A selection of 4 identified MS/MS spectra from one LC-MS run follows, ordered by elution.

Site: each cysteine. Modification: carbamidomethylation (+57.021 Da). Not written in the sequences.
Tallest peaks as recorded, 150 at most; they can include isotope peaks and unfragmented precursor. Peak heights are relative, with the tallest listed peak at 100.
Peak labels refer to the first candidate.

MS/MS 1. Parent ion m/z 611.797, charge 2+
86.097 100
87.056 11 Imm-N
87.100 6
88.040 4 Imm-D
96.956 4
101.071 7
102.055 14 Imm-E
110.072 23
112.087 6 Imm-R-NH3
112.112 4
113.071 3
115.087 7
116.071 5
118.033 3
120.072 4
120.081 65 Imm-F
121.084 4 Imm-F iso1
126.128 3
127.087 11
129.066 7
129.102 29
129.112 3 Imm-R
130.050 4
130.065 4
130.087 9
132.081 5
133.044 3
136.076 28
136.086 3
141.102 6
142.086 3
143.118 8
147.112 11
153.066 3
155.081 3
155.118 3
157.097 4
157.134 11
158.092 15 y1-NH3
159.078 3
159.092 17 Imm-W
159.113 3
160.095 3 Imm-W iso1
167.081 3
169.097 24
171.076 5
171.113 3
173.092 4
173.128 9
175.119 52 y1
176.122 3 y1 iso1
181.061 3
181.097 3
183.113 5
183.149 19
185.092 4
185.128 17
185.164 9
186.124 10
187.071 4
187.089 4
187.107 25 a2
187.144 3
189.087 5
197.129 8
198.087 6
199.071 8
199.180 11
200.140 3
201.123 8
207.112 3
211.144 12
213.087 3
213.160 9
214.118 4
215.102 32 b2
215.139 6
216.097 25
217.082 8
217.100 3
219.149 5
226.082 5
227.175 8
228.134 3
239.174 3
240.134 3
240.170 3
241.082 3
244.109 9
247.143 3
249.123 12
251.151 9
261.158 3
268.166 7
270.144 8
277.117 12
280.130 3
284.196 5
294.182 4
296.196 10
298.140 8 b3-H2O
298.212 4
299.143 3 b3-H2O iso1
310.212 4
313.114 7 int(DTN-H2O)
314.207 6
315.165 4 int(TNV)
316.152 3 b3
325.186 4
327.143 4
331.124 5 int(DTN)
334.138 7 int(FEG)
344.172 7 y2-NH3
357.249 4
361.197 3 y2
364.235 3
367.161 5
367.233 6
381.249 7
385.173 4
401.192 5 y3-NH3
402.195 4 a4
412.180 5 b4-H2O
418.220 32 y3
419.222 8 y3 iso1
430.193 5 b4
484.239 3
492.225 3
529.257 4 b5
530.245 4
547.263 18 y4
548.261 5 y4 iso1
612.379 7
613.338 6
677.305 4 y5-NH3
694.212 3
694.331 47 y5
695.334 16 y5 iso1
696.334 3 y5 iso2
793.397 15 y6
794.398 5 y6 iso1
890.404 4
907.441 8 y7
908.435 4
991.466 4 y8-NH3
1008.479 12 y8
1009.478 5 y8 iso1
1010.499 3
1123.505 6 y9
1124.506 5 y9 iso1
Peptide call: VDTNVFEGWR
P(correct): 0.99
Elemental formula: C55H79N15O17
Observed mass: 1221.579 Da

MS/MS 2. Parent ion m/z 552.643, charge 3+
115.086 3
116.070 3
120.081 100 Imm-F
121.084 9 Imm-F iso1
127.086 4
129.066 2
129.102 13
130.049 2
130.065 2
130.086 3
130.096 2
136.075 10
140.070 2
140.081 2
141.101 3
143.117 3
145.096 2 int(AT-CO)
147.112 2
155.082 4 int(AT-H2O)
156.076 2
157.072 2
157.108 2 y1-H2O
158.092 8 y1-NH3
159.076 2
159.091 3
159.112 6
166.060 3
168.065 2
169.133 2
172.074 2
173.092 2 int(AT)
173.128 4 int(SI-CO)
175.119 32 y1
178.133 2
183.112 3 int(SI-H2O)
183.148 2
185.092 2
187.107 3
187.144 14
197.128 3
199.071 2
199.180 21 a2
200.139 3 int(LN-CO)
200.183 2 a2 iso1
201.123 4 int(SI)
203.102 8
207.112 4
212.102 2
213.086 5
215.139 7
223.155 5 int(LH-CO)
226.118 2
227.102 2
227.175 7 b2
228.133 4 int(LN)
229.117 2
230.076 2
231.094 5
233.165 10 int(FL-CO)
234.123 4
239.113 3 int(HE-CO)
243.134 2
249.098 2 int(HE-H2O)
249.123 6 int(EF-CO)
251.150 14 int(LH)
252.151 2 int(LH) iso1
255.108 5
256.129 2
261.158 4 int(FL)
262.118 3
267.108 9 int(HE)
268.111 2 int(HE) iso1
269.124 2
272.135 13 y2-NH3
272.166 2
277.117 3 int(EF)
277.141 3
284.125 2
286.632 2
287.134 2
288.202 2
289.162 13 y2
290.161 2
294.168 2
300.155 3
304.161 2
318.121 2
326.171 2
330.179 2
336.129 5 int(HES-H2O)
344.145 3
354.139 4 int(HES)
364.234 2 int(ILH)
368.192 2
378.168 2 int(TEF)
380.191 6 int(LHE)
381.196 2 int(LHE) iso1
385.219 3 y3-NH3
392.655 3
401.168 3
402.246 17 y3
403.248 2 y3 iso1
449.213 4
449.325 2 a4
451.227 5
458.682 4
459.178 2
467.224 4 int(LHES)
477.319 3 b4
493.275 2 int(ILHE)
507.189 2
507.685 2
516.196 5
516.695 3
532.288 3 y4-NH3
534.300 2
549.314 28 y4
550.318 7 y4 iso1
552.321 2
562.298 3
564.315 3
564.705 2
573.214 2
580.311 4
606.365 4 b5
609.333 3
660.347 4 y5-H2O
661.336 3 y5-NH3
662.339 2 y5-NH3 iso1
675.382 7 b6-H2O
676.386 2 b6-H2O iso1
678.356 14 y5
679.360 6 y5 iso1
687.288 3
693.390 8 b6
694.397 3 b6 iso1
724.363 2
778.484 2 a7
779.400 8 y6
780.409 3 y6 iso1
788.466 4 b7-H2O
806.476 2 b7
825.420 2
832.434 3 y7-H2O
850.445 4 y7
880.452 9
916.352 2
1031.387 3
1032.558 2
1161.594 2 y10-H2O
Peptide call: LILHESIATEFLNR
P(correct): 0.99
Elemental formula: C75H122N20O22
Observed mass: 1654.907 Da

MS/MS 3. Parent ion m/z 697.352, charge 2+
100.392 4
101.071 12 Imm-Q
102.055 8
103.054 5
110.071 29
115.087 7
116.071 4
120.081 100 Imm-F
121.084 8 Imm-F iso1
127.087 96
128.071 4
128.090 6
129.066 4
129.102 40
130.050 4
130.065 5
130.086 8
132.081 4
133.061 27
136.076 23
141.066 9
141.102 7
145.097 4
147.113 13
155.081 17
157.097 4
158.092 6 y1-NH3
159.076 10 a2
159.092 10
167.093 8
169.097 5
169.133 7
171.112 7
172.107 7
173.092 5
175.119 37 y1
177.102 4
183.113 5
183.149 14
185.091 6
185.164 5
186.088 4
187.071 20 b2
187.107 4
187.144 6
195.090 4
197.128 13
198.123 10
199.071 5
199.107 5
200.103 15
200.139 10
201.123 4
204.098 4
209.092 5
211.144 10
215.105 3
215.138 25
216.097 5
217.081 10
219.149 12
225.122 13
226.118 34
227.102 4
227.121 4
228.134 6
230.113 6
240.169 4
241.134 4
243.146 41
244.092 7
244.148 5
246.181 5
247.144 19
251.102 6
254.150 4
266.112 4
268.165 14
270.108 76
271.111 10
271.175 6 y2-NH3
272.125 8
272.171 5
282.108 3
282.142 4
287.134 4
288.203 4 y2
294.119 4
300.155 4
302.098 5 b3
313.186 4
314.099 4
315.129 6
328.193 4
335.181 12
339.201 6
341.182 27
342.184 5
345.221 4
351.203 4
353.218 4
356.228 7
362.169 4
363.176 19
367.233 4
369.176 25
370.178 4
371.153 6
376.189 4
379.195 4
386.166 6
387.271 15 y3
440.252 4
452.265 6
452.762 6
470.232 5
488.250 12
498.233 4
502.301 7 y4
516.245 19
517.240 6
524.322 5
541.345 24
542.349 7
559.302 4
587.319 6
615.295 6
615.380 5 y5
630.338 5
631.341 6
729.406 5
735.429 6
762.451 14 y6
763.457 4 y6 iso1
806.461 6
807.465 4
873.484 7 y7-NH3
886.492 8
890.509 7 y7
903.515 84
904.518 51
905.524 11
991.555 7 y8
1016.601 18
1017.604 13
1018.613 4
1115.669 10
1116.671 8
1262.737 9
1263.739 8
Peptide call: ADDTTQFLDVIR
P(correct): 0.99
Elemental formula: C60H96N16O22
Observed mass: 1392.689 Da

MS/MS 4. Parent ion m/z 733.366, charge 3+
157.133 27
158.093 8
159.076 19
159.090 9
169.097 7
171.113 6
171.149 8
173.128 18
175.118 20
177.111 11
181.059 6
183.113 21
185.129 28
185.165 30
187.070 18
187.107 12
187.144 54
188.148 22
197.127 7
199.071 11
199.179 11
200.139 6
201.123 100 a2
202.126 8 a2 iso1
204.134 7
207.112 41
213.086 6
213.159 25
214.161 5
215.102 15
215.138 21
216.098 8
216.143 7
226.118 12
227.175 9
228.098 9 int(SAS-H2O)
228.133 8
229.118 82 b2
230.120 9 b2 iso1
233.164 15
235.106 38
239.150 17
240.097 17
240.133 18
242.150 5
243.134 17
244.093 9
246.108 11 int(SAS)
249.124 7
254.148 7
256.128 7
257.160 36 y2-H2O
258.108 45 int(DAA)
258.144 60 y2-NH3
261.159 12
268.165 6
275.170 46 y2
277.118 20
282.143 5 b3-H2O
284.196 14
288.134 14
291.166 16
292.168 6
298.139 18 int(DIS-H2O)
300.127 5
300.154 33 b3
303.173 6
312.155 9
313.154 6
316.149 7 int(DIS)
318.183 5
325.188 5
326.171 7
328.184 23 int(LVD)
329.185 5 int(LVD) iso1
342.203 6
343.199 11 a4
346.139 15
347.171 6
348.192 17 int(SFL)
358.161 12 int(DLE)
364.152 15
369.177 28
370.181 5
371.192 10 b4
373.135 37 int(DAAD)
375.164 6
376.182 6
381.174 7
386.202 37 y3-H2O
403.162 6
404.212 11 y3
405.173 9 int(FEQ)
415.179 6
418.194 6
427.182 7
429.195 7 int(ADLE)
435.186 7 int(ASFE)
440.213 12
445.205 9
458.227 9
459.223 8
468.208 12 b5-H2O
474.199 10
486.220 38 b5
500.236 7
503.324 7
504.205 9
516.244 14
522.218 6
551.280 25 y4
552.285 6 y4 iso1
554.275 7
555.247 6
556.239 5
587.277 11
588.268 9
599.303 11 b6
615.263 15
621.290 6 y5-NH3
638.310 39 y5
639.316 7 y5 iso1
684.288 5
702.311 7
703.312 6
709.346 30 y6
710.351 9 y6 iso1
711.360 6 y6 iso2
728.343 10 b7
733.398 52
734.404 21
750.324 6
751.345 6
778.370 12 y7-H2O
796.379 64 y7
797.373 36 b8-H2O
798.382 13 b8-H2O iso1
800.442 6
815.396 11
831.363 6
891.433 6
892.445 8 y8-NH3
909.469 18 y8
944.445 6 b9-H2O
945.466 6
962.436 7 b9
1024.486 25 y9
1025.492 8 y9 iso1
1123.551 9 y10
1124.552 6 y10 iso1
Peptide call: IDAADLESFLVDISASFEQK
P(correct): 0.99
Elemental formula: C98H152N22O35
Observed mass: 2197.076 Da

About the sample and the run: Digested with trypsin. The fragmentation method was HCD.